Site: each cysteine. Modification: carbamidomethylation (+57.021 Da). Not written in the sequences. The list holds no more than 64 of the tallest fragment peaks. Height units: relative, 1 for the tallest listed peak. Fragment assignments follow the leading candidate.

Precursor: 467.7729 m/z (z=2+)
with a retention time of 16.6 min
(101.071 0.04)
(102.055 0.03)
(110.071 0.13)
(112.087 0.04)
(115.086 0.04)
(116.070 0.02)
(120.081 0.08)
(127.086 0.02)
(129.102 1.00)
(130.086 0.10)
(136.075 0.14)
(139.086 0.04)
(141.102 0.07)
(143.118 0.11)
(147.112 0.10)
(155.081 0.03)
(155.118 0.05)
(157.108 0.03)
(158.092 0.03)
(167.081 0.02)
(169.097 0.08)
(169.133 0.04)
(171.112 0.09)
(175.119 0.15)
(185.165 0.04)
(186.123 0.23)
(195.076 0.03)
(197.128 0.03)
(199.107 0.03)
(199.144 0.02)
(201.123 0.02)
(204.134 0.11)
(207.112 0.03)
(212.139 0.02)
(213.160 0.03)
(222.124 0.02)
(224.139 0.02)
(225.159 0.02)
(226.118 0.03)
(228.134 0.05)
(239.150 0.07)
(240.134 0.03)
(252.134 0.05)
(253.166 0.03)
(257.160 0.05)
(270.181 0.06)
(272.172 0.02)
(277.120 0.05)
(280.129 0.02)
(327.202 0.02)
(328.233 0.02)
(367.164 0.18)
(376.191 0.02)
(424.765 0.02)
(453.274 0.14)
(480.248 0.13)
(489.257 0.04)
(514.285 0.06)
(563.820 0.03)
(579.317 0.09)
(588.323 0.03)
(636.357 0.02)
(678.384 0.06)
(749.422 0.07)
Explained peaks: 129.102: y1-H2O, 186.123: b2, 367.164: y3, 480.248: y4, 204.134: y2, 147.112: y1, 130.086: y1-NH3, 579.317: y5, 169.097: b2-NH3, 749.422: y7, 239.150: b3-H2O, 270.181: int(AVV), 678.384: y6, 257.160: b3, 240.134: b3-NH3, 376.191: int(VLM(+31.99))
Top hit: GKAVVLM(+31.99)GK (0.90)
Molecular formula: C40H75N11O12S
Calculated monoisotopic mass: 933.5317 Da
Precursor error: -0.5 ppm
Matched intensity: 52%
Protein match: Large ribosomal subunit protein uL10 (RPLP0, P05388)
Position in protein: 49-57
Protein's organism: Homo sapiens
Precursor neutral mass: 933.531 Da

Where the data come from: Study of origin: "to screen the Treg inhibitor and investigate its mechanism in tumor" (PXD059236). Sample species: Homo sapiens. Sample details: strain: HEK293T expressing RUNX1-Clu-Myc; genotype: overexpression of RUNX1-Clu-Myc; treatment: MG132 then Lanatoside C; dose: MG132 5 µM; time: MG132 1 h, then Lanatoside C 6 h. Protein digestion was performed with trypsin. Acquired on Orbitrap Fusion Lumos with HCD.